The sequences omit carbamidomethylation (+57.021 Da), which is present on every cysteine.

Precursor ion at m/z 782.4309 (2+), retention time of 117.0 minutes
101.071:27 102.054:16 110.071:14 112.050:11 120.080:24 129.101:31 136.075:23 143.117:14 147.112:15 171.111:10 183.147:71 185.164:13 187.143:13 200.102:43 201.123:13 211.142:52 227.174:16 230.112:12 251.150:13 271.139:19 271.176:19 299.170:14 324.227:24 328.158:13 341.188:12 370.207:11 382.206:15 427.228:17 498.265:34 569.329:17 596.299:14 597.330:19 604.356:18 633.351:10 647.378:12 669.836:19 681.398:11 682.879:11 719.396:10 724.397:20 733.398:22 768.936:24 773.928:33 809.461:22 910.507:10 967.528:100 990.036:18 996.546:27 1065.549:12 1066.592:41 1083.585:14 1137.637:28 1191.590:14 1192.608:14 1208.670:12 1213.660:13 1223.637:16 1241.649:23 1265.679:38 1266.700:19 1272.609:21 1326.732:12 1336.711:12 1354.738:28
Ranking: {"GAAVGAAVGTGAGVAIGHK": "99%"}
Modifications: none | Precursor error: -3.6 ppm | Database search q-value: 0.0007 | Precursor neutral mass: 1562.847 Da
Matched peaks:
101.071 27 a2
102.054 16 ?
110.071 14 H immonium
112.050 11 ?
120.080 24 ?
129.101 31 y1-H2O
136.075 23 ?
143.117 14 ?
147.112 15 y1
171.111 10 ?
183.147 71 ?
185.164 13 ?
187.143 13 ?
200.102 43 b3
201.123 13 ?
211.142 52 ?
227.174 16 ?
230.112 12 TGA internal
251.150 13 ?
271.139 19 ?
271.176 19 a4
299.170 14 b4
324.227 24 ?
328.158 13 ?
341.188 12 y3
370.207 11 ?
382.206 15 ?
427.228 17 b6
498.265 34 b7
569.329 17 y13++
596.299 14 ?
597.330 19 b8
604.356 18 ?
633.351 10 y15++
647.378 12 ?
669.836 19 ?
681.398 11 y7
682.879 11 y16++
719.396 10 ?
724.397 20 ?
733.398 22 ?
768.936 24 ?
773.928 33 prec-NH3++
809.461 22 y9
910.507 10 y10
967.528 100 y11
990.036 18 ?
996.546 27 ?
1065.549 12 ?
1066.592 41 y12
1083.585 14 ?
1137.637 28 y13
1191.590 14 ?
1192.608 14 ?
1208.670 12 y14
1213.660 13 ?
1223.637 16 ?
1241.649 23 ?
1265.679 38 y15
1266.700 19 ?
1272.609 21 ?
1326.732 12 ?
1336.711 12 ?
1354.738 28 ?

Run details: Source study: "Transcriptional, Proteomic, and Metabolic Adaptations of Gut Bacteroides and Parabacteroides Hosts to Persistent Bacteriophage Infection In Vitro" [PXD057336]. The peptides result from digestion with trypsin. Setup: Orbitrap Exploris 480, HCD.